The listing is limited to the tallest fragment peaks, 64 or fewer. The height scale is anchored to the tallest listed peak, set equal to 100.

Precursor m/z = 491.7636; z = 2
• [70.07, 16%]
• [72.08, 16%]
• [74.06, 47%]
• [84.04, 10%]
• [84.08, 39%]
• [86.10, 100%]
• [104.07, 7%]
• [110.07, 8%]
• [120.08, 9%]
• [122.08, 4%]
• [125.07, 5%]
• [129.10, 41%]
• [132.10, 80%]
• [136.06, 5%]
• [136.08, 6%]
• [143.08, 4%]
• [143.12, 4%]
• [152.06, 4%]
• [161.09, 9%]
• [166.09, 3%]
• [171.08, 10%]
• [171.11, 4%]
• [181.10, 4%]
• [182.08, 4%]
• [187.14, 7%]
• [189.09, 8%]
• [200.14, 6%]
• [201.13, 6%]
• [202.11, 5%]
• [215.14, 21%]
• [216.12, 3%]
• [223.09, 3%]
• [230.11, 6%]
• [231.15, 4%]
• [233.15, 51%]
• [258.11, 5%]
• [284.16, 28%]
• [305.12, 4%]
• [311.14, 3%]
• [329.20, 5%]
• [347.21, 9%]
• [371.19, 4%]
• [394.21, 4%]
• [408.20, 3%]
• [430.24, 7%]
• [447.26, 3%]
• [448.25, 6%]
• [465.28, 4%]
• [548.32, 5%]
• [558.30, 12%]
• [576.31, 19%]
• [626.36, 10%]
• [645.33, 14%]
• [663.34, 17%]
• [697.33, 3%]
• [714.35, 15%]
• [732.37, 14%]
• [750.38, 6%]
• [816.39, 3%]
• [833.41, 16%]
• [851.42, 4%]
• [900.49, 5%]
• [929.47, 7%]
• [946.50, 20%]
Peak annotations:
ion	m/z
y1	132.10
y2	233.15
b2	200.14
b3	347.21
b4	448.25
b5	576.31
b6	663.34
b7	750.38
b8	851.42
y2-H2O	215.14
b3-H2O	329.20
b4-H2O	430.24
b5-H2O	558.30
b6-H2O	645.33
b7-H2O	732.37
b8-H2O	833.41
a5	548.32
int(ST-CO)	161.09
int(ST-H2O)	171.08
int(ST)	189.09
int(TQ)	230.11
T immonium	74.06
Q-NH3 immonium	84.04
K-NH3 immonium	84.08
L/I immonium	86.10
F immonium	120.08
Top hit: KAFTQSSTL (99%)
Chemical formula: C43H71N11O15
Theoretical neutral mass: 981.5131 Da
Bond coverage: 7 of 8
Observed mass: 981.513 Da
Order not shown by the fragments: K1-A2

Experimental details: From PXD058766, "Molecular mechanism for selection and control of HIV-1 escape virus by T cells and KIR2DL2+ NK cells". The study's record names Homo sapiens and Human immunodeficiency virus 1. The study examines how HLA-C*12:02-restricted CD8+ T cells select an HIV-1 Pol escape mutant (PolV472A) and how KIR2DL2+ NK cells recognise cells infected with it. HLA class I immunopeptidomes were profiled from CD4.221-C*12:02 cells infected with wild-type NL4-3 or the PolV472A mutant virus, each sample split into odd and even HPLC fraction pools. The sample: strain: CD4.221-C*12:02; material: B lymphoblastoid cells; treatment: HIV-1 NL4-3 infection; genotype: virus wild type; time: 3 days post infection; extract: HLA class I peptides (W6/32 immunoprecipitation); fraction: odd fraction pool. The samples were not digested with a protease. The mass spectrometer was Q Exactive HF.